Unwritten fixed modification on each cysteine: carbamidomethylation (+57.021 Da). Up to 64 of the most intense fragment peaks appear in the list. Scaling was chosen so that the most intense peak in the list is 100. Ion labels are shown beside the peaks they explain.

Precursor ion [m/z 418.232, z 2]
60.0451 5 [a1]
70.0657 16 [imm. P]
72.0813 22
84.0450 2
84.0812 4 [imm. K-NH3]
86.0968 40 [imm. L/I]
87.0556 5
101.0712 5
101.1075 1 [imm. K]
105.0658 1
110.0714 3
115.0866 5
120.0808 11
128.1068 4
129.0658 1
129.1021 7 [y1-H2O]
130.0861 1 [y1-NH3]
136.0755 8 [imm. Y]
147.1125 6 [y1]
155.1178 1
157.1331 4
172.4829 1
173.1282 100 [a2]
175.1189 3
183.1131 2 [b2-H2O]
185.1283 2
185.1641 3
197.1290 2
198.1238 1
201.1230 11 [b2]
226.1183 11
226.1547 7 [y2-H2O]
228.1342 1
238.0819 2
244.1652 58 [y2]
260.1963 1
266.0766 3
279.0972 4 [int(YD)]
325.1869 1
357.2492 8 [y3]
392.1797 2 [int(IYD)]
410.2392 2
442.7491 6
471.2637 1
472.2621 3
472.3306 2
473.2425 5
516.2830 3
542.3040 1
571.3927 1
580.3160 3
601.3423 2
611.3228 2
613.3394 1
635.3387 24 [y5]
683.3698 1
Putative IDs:
1) SIYDIPK (high)
Molecular formula: C39H62N8O12
Calculated mass: 834.4487 Da
Intensity explained: 70%
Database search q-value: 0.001
Organism: Amycolatopsis mediterranei
Observed mass: 834.449 Da
Order not shown by the fragments: S1-I2, Y3-D4

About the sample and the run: The sample originates from Amycolatopsis mediterranei S699. Experimental condition: material: cells. Proteins were cut into peptides with trypsin. The mass spectrometer was Q Exactive.